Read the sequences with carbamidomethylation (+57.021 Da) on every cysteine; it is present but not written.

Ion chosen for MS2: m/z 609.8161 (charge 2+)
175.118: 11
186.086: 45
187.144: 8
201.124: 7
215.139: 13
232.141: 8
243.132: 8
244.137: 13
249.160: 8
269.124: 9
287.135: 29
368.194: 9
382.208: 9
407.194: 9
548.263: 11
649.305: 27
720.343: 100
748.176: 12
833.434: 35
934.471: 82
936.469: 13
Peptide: GGAVTIATNMAGR, almost certain, 99%
Modifications: none
Monoisotopic mass: 1217.6187 Da
Precursor error: -0.8 ppm
Cleavages seen: 8 of 12
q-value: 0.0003
Peaks accounted for: 175.118 = y1; 186.086 = b3; 187.144 = TI-28 internal; 201.124 = VT internal; 215.139 = TI internal; 232.141 = y2; 269.124 = ATN-18 internal; 287.135 = ATN internal; 368.194 = b5-18; 548.263 = y5; 649.305 = y6; 720.343 = y7; 833.434 = y8; 934.471 = y9

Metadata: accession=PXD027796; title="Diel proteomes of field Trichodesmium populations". The sample: organism: Trichodesmium; material: colonies of mixed morphology; setting: open ocean surface, subtropical Atlantic; extract: SDS protein extract, tryptic digest. Enzyme: trypsin. Spectra from Q Exactive HF.